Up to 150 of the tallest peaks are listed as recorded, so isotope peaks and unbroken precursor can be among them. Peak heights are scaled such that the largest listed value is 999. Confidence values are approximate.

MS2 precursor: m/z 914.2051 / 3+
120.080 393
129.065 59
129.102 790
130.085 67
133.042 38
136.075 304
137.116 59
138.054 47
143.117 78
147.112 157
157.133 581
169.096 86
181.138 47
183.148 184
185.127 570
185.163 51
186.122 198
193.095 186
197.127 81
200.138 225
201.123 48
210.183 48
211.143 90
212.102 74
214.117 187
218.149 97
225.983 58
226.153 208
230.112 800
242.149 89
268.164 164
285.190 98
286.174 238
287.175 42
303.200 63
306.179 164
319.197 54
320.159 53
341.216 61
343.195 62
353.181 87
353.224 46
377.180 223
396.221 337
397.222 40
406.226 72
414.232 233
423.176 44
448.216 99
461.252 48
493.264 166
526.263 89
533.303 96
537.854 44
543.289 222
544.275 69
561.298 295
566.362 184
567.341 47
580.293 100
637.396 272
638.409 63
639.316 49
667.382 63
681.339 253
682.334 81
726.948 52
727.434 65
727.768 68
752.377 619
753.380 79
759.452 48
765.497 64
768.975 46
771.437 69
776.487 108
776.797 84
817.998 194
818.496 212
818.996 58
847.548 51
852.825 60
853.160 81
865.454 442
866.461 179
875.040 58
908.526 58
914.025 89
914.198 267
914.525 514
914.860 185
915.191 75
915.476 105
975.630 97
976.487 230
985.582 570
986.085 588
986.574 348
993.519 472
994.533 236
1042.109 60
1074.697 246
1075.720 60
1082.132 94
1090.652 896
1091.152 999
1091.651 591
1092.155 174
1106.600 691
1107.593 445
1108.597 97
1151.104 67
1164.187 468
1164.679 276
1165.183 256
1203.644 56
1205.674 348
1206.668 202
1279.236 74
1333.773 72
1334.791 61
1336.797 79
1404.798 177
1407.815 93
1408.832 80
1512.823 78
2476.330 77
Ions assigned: 120.080 (immonium F), 129.102 (y1-H2O), 130.085 (y1-NH3), 147.112 (y1), 157.133 (a2), 183.148 (PL-CO internal), 185.127 (b2), 200.138 (y2-H2O), 201.123 (y2-NH3), 211.143 (PL internal), 212.102 (TQ-H2O internal), 218.149 (y2), 226.153 (PK internal), 230.112 (TQ internal), 242.149 (IQ internal), 268.164 (b3-H2O), 286.174 (b3), 287.175 (b3 M+1), 319.197 (y3), 341.216 (NLL internal), 343.195 (LTQ internal), 377.180 (TQF internal), 396.221 (b4-H2O), 397.222 (b4-H2O M+1), 406.226 (y4), 414.232 (b4), 493.264 (y5), 533.303 (a5), 543.289 (b5-H2O), 544.275 (b5-NH3), 561.298 (b5), 566.362 (PKNLL internal), 580.293 (y6), 637.396 (PKNLLA internal), 667.382 (y13^2+), 681.339 (y7), 752.377 (y8), 753.380 (y8 M+1), 759.452 (y15^2+), 771.437 (b7), 817.998 (b15^2+), 818.496 (b15^2+ M+1), 818.996 (b15^2+ M+2), 852.825 (y24^3+), 853.160 (y24^3+ M+1), 865.454 (y9), 866.461 (y9 M+1), 908.526 (precursor-NH3^3+), 914.198 (precursor^3+), 914.525 (precursor^3+ M+1), 914.860 (precursor^3+ M+2), 915.191 (precursor^3+ M+3), 976.487 (y10-NH3), 985.582 (y19^2+), 986.085 (y19^2+ M+1), 993.519 (y10), 1042.109 (y20^2+), 1082.132 (y21-NH3^2+), 1090.652 (y21^2+), 1091.152 (y21^2+ M+1), 1091.651 (y21^2+ M+2), 1092.155 (y21^2+ M+3), 1106.600 (y11), 1164.187 (y22^2+), 1164.679 (y22^2+ M+1), 1165.183 (y22^2+ M+2), 1205.674 (y12), 1206.668 (y12 M+1), 1333.773 (y13), 1336.797 (b12), 1404.798 (y14), 1407.815 (b13)
Possible identities:
  ALTQFPLPKNLLAKVIQIATSSSTAK [confident, 99%]
PTMs: none
Molecular formula: C125H214N32O36
Theoretical neutral mass: 2739.5899 Da
Share of listed intensity explained: 77%
Bond coverage: 21 of 25
Source protein: ATP-dependent RNA helicase DHX30 (DHX30, Q7L2E3)
Protein positions: 238-263
Precursor neutral mass: 2739.593 Da
Residues whose order the peaks leave open: A1-L2, P8-L11

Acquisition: Origin (species): Homo sapiens. Experimental condition: material: primary proximal tubular epithelial cells; method: SILAC spike-in (heavy reference), Q Exactive. Fragmentation = HCD.